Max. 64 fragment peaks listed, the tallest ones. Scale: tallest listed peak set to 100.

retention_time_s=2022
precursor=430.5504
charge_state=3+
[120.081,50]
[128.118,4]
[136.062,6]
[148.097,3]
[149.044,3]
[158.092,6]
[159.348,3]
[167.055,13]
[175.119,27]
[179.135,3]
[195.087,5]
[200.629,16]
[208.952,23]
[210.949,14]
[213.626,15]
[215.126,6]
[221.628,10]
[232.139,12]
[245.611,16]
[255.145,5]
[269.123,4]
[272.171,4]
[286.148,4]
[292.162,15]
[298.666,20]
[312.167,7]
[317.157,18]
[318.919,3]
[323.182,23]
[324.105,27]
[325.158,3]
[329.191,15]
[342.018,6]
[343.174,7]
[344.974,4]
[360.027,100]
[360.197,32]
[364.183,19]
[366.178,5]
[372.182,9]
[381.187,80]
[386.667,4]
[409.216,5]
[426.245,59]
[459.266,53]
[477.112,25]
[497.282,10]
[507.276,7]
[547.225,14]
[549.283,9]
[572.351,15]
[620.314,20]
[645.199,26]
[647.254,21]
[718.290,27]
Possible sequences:
#1 RS[Phospho]PPEALVQGR (confidence 0.99)
Formula: C51H89N18O19P
Calculated mass: 1288.6289 Da
Precursor error: +0.4 ppm
Intensity explained: 36%
Source protein: LIM domain and actin-binding protein 1 (LIMA1, Q9UHB6)
Organism: Homo sapiens
Precursor neutral mass: 1288.629 Da
Annotated peaks:
- 158.092: y1-NH3
- 175.119: y1
- 232.139: y2
- 323.182: b3-H3PO4
- 324.105: b2
- 343.174: y3-NH3
- 360.197: y3
- 426.245: y8-H2O++
- 459.266: y4
- 549.283: b5-H3PO4
- 572.351: y5
- 620.314: b6-H3PO4
- 647.254: b5
- 718.290: b6

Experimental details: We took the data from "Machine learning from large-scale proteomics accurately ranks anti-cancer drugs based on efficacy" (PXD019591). The biological material was derived from Homo sapiens. Sample details: material: cancer cell line. Proteins were subjected to digestion with trypsin. Measured on Q Exactive Plus.